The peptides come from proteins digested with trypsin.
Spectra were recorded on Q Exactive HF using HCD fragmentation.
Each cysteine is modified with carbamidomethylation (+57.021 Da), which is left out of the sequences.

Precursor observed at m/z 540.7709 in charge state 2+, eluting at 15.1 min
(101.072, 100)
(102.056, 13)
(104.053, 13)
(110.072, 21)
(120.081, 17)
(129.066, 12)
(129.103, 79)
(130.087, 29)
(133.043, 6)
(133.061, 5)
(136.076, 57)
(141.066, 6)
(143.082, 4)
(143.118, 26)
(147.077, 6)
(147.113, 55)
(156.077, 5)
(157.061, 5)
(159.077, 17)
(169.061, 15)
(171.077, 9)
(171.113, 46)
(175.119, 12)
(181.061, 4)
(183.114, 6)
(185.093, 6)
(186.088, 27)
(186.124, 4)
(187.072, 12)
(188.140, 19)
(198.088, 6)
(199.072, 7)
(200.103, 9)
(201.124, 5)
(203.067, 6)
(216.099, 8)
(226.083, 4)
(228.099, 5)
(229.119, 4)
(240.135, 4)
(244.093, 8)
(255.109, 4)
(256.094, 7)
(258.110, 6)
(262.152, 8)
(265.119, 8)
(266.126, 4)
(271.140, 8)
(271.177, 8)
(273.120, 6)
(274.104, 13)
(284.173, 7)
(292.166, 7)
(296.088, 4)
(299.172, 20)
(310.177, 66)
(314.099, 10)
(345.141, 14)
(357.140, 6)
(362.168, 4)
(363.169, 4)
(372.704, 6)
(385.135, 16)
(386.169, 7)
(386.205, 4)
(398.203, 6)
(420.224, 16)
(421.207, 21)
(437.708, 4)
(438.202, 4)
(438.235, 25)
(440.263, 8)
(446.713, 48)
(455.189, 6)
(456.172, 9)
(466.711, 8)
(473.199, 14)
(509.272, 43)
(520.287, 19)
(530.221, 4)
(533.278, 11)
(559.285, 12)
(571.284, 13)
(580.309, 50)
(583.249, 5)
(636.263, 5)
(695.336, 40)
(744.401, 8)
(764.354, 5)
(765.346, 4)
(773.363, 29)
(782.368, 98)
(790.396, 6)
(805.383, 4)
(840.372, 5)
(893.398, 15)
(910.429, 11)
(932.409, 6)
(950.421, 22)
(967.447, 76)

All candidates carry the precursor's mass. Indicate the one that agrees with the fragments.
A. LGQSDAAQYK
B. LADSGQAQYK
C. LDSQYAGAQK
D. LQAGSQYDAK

It's A: LGQSDAAQYK. Matched b and y fragment ions: 12 for A, 5 for B, 3 for C and 2 for D.

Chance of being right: 99%
Marked peaks: 101.072 [imm Q]; 129.103 [y1-H2O]; 130.087 [y1-NH3]; 136.076 [imm Y]; 143.082 [int(AA)]; 143.118 [a2]; 147.113 [y1]; 159.077 [int(DA-CO)]; 171.113 [b2]; 186.088 [int(GQ)]; 187.072 [int(DA)]; 198.088 [int(QS-H2O)]; 200.103 [int(AQ)]; 203.067 [int(SD)]; 216.099 [int(QS)]; 255.109 [int(GQS-H2O)]; 256.094 [int(SDA-H2O)]; 258.110 [int(DAA)]; 271.140 [int(AAQ)]; 271.177 [a3]; 273.120 [int(GQS)]; 274.104 [int(SDA)]; 292.166 [y2-H2O]; 299.172 [b3]; 310.177 [y2]; 345.141 [int(SDAA)]; 363.169 [int(AQY)]; 386.169 [int(DAAQ)]; 386.205 [b4]; 420.224 [y3-H2O]; 421.207 [y3-NH3]; 438.235 [y3]; 446.713 [y8-H2O(2+)]; 509.272 [y4]; 580.309 [y5]; 695.336 [y6]; 764.354 [y7-H2O]; 765.346 [y7-NH3]; 782.368 [y7]; 893.398 [y8-NH3]; 910.429 [y8]; 950.421 [y9-NH3]; 967.447 [y9]